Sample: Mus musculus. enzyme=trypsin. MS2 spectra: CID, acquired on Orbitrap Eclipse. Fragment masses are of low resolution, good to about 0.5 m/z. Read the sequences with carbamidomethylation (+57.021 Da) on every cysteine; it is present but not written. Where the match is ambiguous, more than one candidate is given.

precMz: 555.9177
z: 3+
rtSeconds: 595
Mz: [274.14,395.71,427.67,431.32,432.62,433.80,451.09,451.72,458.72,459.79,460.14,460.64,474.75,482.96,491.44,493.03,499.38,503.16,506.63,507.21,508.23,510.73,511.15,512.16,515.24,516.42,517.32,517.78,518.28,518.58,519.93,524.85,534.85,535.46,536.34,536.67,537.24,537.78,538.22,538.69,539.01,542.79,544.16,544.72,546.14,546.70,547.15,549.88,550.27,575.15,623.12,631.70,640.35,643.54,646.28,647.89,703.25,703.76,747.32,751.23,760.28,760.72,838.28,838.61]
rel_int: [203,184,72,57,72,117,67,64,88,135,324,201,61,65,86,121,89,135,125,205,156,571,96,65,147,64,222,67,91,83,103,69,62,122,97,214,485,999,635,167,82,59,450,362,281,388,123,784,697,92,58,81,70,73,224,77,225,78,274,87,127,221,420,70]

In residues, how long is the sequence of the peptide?
Length: 13 residues.

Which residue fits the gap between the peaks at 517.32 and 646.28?
It works out to 128.96, which fits glutamate (E) (residue mass 129.04).

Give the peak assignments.
549.88 -> precursor-H2O+++, 510.73 -> b8++, 460.14 -> b7++, 747.32 -> y6, 703.25 -> b11++, 646.28 -> y5, 517.32 -> y4, 395.71 -> b6++, 515.24 -> b4, 760.28 -> b12++ or y12-H2O++, 575.15 -> b9++, 516.42 -> b4 iso1

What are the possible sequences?
KQEEQM(ox)ETEQQNK 99%

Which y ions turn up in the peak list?
y4, y5 and y6.